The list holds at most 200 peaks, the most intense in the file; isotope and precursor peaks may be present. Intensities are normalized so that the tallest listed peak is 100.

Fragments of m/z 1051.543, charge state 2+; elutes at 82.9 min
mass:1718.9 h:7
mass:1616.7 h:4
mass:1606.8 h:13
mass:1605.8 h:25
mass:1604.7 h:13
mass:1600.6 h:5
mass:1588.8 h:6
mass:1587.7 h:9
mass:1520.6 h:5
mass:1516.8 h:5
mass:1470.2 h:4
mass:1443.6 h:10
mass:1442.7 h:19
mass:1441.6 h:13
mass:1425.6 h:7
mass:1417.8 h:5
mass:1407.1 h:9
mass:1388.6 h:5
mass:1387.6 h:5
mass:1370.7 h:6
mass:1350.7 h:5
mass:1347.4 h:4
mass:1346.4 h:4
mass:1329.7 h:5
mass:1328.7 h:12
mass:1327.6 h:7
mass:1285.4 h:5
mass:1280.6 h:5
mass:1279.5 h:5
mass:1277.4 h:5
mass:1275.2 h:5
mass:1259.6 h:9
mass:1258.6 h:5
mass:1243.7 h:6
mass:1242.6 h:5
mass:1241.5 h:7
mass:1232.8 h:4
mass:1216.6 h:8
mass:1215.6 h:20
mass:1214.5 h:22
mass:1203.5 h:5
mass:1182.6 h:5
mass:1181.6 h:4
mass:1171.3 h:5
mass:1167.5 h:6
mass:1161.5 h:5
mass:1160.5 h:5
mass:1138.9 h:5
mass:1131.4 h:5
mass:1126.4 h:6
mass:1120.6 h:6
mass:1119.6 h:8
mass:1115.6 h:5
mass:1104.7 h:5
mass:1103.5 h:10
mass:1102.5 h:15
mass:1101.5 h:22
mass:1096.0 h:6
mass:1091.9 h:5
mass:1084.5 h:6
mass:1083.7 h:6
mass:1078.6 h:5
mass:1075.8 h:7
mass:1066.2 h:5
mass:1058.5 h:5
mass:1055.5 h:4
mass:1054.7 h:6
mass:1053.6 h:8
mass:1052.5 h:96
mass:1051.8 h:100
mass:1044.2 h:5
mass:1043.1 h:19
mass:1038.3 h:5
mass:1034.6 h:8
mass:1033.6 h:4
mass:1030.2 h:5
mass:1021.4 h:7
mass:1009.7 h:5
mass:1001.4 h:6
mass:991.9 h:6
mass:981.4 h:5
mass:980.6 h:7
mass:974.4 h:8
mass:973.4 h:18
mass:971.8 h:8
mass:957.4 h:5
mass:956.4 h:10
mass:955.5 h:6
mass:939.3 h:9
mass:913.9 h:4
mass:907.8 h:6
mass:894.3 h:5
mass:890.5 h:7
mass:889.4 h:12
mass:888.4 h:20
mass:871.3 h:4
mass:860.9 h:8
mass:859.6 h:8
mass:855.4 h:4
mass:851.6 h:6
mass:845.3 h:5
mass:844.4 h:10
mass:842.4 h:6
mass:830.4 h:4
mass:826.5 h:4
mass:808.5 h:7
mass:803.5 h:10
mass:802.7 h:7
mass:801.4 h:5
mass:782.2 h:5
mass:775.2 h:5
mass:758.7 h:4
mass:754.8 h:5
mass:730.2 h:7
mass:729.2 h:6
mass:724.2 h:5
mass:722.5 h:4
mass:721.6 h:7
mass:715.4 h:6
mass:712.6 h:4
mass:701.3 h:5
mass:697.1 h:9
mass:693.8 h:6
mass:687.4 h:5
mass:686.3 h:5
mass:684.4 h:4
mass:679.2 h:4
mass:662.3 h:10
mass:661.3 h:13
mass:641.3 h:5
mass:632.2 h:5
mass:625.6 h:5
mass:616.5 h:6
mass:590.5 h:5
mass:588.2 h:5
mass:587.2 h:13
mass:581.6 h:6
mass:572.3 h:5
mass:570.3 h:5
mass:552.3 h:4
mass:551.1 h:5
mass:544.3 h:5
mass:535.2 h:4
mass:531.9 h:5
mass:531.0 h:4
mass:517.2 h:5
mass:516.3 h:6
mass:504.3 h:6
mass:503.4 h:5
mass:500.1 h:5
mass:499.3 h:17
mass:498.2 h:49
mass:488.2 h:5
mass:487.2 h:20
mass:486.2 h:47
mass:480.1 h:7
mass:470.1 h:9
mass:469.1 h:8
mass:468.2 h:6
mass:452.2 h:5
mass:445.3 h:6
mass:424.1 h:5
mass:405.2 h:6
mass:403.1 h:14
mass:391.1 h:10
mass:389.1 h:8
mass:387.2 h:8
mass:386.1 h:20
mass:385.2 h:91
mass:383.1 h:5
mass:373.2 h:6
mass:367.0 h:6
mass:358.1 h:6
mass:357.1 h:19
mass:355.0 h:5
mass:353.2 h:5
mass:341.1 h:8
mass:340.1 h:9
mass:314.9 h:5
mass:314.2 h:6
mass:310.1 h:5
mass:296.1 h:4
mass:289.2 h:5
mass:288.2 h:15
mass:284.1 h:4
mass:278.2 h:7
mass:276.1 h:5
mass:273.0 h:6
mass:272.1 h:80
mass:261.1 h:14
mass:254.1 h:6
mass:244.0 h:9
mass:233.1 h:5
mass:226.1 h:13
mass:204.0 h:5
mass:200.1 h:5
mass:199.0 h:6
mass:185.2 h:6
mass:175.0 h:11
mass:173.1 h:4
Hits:
1) [+27.9949]-DQLIYNLLKEEQTPQNK	90%
Elemental formula: C92H148N24O32 | Monoisotopic mass: 2101.0691 Da | Source protein: L-lactate dehydrogenase A chain (LDHA, P00338) | Organism: Homo sapiens
Ions assigned: 261.1 (y2); 389.1 (y3); 486.2 (y4); 587.2 (y5); 715.4 (y6); 844.4 (y7); 973.4 (y8); 1101.5 (y9); 1214.5 (y10); 1441.6 (y12); 1604.7 (y13); 859.6 (y14²⁺); 272.1 (b2); 385.2 (b3); 498.2 (b4); 661.3 (b5); 775.2 (b6); 888.4 (b7); 1001.4 (b8); 1258.6 (b10); 1387.6 (b11); 1616.7 (b13); 468.2 (y4-H2O); 469.1 (y4-NH3); 570.3 (y5-NH3); 955.5 (y8-H2O); 956.4 (y8-NH3); 1084.5 (y9-NH3); 254.1 (b2-H2O); 871.3 (b7-NH3); 1370.7 (b11-NH3); 244.0 (a2); 357.1 (a3); 470.1 (a4); 386.1 (b3 iso1); 487.2 (y4 iso1); 499.3 (b4 iso1); 588.2 (y5 iso1); 845.3 (y7 iso1); 889.4 (b7 iso1); 957.4 (y8-NH3 iso1); 974.4 (y8 iso1); 1102.5 (y9 iso1); 1215.6 (y10 iso1); 1388.6 (b11 iso1)

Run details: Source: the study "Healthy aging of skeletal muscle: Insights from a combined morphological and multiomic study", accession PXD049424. The sample was obtained from Homo sapiens. The proteins had been digested by trypsin. Fragmentation was carried out by HCD, with Orbitrap Fusion Lumos as the instrument. Expect fragment mass errors of up to 0.5 m/z.